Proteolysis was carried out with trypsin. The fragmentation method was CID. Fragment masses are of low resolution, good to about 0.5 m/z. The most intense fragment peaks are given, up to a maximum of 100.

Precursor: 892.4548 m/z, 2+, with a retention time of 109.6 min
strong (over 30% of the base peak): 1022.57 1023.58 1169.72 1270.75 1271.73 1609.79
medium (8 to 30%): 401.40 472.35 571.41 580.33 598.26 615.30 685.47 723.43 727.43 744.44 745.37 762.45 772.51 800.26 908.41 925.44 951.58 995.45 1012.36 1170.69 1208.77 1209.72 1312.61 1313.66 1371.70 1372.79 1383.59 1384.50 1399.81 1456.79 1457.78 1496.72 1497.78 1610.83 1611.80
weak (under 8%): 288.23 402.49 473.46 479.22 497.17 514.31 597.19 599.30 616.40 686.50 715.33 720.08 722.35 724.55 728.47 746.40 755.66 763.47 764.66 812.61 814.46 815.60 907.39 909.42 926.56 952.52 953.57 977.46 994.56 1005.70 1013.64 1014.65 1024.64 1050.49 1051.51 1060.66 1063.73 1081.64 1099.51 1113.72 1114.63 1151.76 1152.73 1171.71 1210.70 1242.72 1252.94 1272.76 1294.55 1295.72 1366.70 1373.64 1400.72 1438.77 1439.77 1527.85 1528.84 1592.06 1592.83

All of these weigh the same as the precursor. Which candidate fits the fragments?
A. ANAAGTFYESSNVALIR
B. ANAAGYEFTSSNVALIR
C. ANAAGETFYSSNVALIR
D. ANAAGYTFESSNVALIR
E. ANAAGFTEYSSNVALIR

Which one? C, ANAAGETFYSSNVALIR.

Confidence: high, 99%
Matched peaks: y2 = 288.23; y3 = 401.40; y4 = 472.35; y5 = 571.41; y6 = 685.47; y7 = 772.51; y9 = 1022.57; y10 = 1169.72; y11 = 1270.75; y12 = 1399.81; y13 = 1456.79; y14 = 1527.85; y15++ = 800.26; b6 = 514.31; b7 = 615.30; b8 = 762.45; b9 = 925.44; b10 = 1012.36; b11 = 1099.51; b13 = 1312.61; b14 = 1383.59; b15 = 1496.72; b16 = 1609.79; y13-H2O = 1438.77; b6-NH3 = 497.17; b7-NH3 = 598.26; b8-H2O = 744.44; b8-NH3 = 745.37; b9-H2O = 907.39; b9-NH3 = 908.41; b10-H2O = 994.56; b10-NH3 = 995.45; b13-H2O = 1294.55; b14-NH3 = 1366.70; b16-NH3 = 1592.83; y3 13C = 402.49; y4 13C = 473.46; b7-NH3 13C = 599.30; b7 13C = 616.40; y6 13C = 686.50; b8-NH3 13C = 746.40; b8 13C = 763.47; b9-NH3 13C = 909.42; b9 13C = 926.56; y9 13C = 1023.58; y10 13C = 1170.69; y11 13C = 1271.73; b13 13C = 1313.66; b14 13C = 1384.50; y12 13C = 1400.72; y13 13C = 1457.78; b15 13C = 1497.78; y14 13C = 1528.84; b16 13C = 1610.83